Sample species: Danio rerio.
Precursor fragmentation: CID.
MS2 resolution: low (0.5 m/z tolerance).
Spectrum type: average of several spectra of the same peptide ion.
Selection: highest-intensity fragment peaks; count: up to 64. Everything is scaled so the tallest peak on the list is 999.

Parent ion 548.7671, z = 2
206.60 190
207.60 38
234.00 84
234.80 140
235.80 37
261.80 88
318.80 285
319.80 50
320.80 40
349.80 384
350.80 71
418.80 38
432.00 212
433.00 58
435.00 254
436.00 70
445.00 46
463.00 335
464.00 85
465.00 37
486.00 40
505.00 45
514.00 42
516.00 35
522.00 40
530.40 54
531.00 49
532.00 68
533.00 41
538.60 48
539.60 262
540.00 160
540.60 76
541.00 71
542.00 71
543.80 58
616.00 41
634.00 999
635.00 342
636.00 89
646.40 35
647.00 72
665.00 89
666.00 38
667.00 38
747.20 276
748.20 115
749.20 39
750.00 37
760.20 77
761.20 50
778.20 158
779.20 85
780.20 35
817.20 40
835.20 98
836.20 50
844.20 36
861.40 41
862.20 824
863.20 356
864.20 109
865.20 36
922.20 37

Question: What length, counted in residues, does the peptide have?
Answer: It contains 10 residues.

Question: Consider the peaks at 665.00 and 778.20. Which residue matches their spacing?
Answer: Taking the difference yields 113.20, in agreement with leucine or isoleucine (L/I), residue mass 113.08.

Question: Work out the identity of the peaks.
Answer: 234.80 b2, 261.80 y2, 318.80 y3, 349.80 b3, 350.80 b3+i, 432.00 y4, 433.00 y4+i, 435.00 a4, 445.00 b4-H2O, 463.00 b4, 464.00 b4+i, 532.00 b5-H2O, 539.60 precursor-H2O^2, 616.00 y6-H2O, 634.00 y6, 635.00 y6+i, 647.00 b6-H2O, 665.00 b6, 666.00 b6+i, 747.20 y7, 748.20 y7+i, 760.20 b7-H2O, 778.20 b7, 779.20 b7+i, 817.20 b8-H2O, 835.20 b8, 836.20 b8+i, 844.20 y8-H2O, 862.20 y8, 863.20 y8+i, 922.20 b9

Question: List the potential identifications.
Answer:
- SFDISDIGSR, 0.99

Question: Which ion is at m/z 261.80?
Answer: At m/z 261.80: y2, corresponding to the last 2 residues (SR), charge 1+.

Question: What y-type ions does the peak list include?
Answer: y2, y3, y4, y6, y7 and y8.